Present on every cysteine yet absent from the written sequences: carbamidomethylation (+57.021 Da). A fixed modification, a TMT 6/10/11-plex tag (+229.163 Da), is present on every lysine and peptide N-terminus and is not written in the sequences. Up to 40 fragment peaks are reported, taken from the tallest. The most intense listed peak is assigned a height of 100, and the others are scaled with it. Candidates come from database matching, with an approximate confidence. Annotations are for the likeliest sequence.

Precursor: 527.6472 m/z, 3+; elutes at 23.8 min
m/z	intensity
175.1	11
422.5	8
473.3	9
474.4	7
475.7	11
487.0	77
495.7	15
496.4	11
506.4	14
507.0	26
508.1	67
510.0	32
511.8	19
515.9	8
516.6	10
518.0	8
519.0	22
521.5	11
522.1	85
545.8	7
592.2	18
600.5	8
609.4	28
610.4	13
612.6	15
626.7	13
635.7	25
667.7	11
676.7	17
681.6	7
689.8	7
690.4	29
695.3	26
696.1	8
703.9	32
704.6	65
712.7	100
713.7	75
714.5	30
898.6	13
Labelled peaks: 175.1: y1, 609.4: y5, 612.6: y8^2, 422.5: b3^2, 487.0: b4^2, 592.2: b6^2, 635.7: b7^2, 703.9: b8^2, 610.4: y5 M+1
Putative IDs: {"QQKEPLSHR": 0.99}
Formula: C63[13C]8H119N19[15N]2O19; Precursor error: -0.2 ppm; Bonds covered: 6 of 8; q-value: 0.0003; Residues the ladder does not order: Q2-K3, P5-L6

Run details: The sample originates from Homo sapiens. The digest was prepared with trypsin. Instrument used: Orbitrap Fusion Lumos. Fragmentation used: CID. MS2 resolution: low (0.5 m/z tolerance).